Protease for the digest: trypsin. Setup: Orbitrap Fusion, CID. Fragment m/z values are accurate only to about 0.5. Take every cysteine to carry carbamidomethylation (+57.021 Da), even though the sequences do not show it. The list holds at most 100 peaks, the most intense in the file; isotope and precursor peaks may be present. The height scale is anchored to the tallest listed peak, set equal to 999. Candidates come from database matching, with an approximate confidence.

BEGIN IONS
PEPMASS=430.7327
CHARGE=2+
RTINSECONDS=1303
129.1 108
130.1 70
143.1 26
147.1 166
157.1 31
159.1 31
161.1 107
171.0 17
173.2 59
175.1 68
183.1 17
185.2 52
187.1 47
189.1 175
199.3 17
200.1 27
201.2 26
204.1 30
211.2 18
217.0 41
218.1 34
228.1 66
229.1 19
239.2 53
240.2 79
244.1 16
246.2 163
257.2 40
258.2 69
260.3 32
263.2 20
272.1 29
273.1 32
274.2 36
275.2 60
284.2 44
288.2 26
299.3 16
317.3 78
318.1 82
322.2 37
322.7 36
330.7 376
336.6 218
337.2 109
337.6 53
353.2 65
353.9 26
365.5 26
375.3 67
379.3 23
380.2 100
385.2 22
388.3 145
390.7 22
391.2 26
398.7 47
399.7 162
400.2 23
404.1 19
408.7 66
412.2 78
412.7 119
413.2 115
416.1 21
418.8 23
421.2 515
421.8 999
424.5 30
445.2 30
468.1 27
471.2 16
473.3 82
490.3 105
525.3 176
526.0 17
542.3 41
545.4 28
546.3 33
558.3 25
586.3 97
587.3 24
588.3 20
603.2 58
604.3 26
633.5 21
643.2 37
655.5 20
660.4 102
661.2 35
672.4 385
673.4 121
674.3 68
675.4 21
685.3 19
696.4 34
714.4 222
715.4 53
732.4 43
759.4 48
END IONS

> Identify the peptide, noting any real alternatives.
{"TSFHIQK": "confident, 99%"}

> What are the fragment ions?
129.1: y1-H2O | 147.1: y1 | 161.1: a2 | 189.1: b2 | 257.2: y2-H2O | 258.2: y2-NH3 | 275.2: y2 | 318.1: b3-H2O | 336.6: y5^2 | 380.2: y6^2 | 388.3: y3 | 421.8: p-H2O^2 | 473.3: b4 | 525.3: y4 | 586.3: b5 | 587.3: b5 iso1 | 672.4: y5 | 673.4: y5 iso1 | 696.4: b6-H2O | 714.4: b6 | 715.4: b6 iso1 | 759.4: y6

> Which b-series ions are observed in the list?
b2, b4, b5 and b6.

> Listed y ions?
y1, y2, y3, y4, y5 and y6.